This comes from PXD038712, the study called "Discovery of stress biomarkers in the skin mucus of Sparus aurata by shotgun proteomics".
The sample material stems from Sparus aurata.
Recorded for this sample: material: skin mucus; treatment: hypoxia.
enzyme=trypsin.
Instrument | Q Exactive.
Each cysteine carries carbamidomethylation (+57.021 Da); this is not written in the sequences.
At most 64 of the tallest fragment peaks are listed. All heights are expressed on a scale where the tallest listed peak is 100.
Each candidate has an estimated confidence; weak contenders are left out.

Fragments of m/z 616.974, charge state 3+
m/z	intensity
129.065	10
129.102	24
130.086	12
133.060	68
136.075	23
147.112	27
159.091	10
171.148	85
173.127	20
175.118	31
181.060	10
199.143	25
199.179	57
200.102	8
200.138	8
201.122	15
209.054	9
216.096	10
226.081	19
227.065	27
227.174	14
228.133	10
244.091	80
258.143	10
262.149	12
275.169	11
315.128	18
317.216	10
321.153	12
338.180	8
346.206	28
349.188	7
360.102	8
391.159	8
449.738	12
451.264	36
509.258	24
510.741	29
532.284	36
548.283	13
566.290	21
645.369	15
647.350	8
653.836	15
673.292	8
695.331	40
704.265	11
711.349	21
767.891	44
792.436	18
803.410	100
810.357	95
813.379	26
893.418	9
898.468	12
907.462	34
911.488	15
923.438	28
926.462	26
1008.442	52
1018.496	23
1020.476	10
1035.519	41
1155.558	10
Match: DQALDRNLIDEDLYR
ID confidence: high, 99%
Competing matches: none in contention
Modifications: none | Calculated mass: 1847.9014 Da | Backbone bonds with an ion: 12 of 14 | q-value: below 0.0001 | Source protein: Desmoplakin (DSP, A0A671Y523) | Residues: 1991-2005 | Neutral mass: 1847.900 Da | Stretches of unproven order: D1-Q2, R6-N7
Fragment ions: y13++ at 803.41, y6 at 810.36, b2 at 244.09, internal-LI-CO at 199.18, y12++ at 767.89, y5 at 695.33, y3 at 451.26, y1 at 175.12, y7 at 923.44, b2-NH3 at 227.07, b8 at 926.46, b7 at 813.38, imm Y at 136.08, y4 at 566.29, y11++ at 711.35, b2-H2O at 226.08, b3 at 315.13, y10++ at 653.84, internal-LI at 227.17, y4-H2O at 548.28, a8 at 898.47, y2-NH3 at 321.15, internal-NL at 228.13, a2 at 216.10, y2 at 338.18, internal-DED at 360.10, internal-QA at 200.10, internal-NL-CO at 200.14